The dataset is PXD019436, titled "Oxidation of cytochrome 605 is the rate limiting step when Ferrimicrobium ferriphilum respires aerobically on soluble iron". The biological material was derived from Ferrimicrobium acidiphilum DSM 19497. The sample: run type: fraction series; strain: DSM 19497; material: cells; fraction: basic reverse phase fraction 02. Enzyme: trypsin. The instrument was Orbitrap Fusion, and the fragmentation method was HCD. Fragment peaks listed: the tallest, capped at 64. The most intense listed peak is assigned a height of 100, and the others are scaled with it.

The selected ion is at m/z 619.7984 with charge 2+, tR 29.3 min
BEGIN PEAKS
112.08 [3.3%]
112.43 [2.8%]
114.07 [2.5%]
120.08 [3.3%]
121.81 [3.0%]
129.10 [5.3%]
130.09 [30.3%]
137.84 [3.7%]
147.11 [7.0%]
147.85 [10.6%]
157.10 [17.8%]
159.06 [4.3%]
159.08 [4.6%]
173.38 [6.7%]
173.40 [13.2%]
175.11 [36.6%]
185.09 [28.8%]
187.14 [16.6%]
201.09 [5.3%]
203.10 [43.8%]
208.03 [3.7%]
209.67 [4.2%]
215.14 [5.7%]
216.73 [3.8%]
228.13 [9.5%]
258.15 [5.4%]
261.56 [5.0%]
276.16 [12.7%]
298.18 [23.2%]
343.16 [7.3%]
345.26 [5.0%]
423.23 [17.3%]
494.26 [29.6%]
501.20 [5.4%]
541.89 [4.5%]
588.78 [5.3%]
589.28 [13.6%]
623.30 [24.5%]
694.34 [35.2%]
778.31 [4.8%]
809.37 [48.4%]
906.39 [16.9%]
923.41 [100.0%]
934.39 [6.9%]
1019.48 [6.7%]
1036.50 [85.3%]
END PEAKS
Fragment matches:
y_1 +K	147.11
y_2 +E	276.16
y_3 +F	423.23
y_4 +A	494.26
y_5 +E	623.30
y_6 +A	694.34
y_7 +D	809.37
y_8 +N	923.41
y_9 +L	1036.50
b_2 +TT	203.10
y_1-H2O	129.10
y_1-NH3	130.09
y_2-H2O	258.15
y_8-NH3	906.39
b_2-H2O	185.09
b_3-H2O	298.18
a_2	175.11
TL-CO internal	187.14
AE internal	201.09
TL internal	215.14
LN internal	228.13
LND internal	343.16
Imm-F	120.08
Sequence: TTLNDAEAFEK (99%)
Calculated mass: 1237.5826 Da; Share of listed intensity explained: 81%; Source protein: Multifunctional 2-oxoglutarate metabolism enzyme (kgd, A0A0D8FS52); Residues: 547-557; Neutral mass: 1237.582 Da